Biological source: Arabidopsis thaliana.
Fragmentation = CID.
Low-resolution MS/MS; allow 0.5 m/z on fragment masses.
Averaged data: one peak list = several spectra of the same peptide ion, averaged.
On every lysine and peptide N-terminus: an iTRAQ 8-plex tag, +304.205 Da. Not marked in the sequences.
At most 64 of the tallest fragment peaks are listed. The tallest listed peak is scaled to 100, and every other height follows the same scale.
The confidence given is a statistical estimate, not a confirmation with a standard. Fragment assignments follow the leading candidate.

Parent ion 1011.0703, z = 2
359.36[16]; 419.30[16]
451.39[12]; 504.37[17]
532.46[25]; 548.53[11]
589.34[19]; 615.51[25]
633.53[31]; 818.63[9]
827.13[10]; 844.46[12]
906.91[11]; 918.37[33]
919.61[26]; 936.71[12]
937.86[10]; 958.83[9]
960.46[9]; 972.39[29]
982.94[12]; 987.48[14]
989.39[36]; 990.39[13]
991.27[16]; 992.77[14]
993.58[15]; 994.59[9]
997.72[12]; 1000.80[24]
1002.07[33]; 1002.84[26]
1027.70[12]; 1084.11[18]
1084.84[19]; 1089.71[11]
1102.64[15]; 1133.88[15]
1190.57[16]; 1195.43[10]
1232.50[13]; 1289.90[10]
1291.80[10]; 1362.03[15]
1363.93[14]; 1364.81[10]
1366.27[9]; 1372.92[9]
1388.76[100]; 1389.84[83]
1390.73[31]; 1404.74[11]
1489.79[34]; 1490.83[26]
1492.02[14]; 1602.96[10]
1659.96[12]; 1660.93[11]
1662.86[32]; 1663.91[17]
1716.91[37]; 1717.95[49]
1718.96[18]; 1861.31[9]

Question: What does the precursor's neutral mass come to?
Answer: 2020.126 Da [(m/z − 1.00728) × 2].

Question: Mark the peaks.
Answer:
mz,ion
359.36,y_3
919.61,y_8
1089.71,y_10
1291.80,y_12
1388.76,y_13
1489.79,y_14
1602.96,y_15
1659.96,y_16
419.30,b_2
532.46,b_3
633.53,b_4
1102.64,b_9
1363.93,b_11
1662.86,b_14
451.39,y_8-H2O(2+)
615.51,b_4-H2O
504.37,a_3
1002.07,p-H2O(2+)
1364.81,b_11 M+1
1389.84,y_13 M+1
1490.83,y_14 M+1
1660.93,y_16 M+1
1663.91,b_14 M+1

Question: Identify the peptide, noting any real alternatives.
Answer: GGLTPTTAVNFALDIAR (very high)